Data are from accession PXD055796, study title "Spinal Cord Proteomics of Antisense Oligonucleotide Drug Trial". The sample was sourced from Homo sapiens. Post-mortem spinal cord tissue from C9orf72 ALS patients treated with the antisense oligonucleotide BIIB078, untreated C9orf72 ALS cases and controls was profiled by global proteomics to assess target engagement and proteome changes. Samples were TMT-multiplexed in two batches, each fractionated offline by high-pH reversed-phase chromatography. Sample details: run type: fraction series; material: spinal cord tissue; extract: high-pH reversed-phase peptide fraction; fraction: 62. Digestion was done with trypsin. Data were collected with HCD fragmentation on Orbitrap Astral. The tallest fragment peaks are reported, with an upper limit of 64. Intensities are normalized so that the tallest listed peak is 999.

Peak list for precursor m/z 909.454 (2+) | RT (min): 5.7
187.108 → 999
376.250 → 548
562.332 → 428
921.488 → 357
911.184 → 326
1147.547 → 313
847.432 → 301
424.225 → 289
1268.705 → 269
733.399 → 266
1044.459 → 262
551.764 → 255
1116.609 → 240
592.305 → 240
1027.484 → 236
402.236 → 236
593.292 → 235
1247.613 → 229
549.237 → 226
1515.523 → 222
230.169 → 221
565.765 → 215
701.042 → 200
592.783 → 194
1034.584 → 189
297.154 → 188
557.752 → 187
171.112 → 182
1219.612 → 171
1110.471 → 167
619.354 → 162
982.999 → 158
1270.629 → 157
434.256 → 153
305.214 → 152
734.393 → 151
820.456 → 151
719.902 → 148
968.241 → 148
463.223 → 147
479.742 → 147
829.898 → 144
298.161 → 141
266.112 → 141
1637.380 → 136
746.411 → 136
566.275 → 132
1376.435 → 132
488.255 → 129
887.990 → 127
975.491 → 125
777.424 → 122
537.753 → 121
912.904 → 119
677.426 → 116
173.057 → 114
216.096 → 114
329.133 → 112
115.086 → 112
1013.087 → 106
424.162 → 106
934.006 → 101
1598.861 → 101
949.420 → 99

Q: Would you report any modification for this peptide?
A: Yes, record a TMTpro tag on the N-terminus.

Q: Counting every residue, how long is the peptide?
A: Residues: 15.

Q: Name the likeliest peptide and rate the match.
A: [TMTpro]-AWGNNQDGVVASQPA 99%

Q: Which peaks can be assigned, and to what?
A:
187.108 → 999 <y2>
376.250 → 548 <b1>
562.332 → 428 <b2>
921.488 → 357 <n/a>
911.184 → 326 <n/a>
1147.547 → 313 <b8>
847.432 → 301 <b5>
424.225 → 289 <n/a>
1268.705 → 269 <n/a>
733.399 → 266 <b4>
1044.459 → 262 <n/a>
551.764 → 255 <n/a>
1116.609 → 240 <n/a>
592.305 → 240 <n/a>
1027.484 → 236 <n/a>
402.236 → 236 <n/a>
593.292 → 235 <n/a>
1247.613 → 229 <n/a>
549.237 → 226 <n/a>
1515.523 → 222 <n/a>
230.169 → 221 <n/a>
565.765 → 215 <n/a>
701.042 → 200 <n/a>
592.783 → 194 <n/a>
1034.584 → 189 <n/a>
297.154 → 188 <y3-H2O>
557.752 → 187 <n/a>
171.112 → 182 <n/a>
1219.612 → 171 <n/a>
1110.471 → 167 <n/a>
619.354 → 162 <b3>
982.999 → 158 <n/a>
1270.629 → 157 <n/a>
434.256 → 153 <n/a>
305.214 → 152 <intact tag>
734.393 → 151 <n/a>
820.456 → 151 <n/a>
719.902 → 148 <n/a>
968.241 → 148 <n/a>
463.223 → 147 <n/a>
479.742 → 147 <n/a>
829.898 → 144 <n/a>
298.161 → 141 <n/a>
266.112 → 141 <n/a>
1637.380 → 136 <n/a>
746.411 → 136 <n/a>
566.275 → 132 <n/a>
1376.435 → 132 <n/a>
488.255 → 129 <n/a>
887.990 → 127 <n/a>
975.491 → 125 <b6>
777.424 → 122 <n/a>
537.753 → 121 <n/a>
912.904 → 119 <n/a>
677.426 → 116 <n/a>
173.057 → 114 <n/a>
216.096 → 114 <n/a>
329.133 → 112 <n/a>
115.086 → 112 <n/a>
1013.087 → 106 <n/a>
424.162 → 106 <n/a>
934.006 → 101 <n/a>
1598.861 → 101 <n/a>
949.420 → 99 <n/a>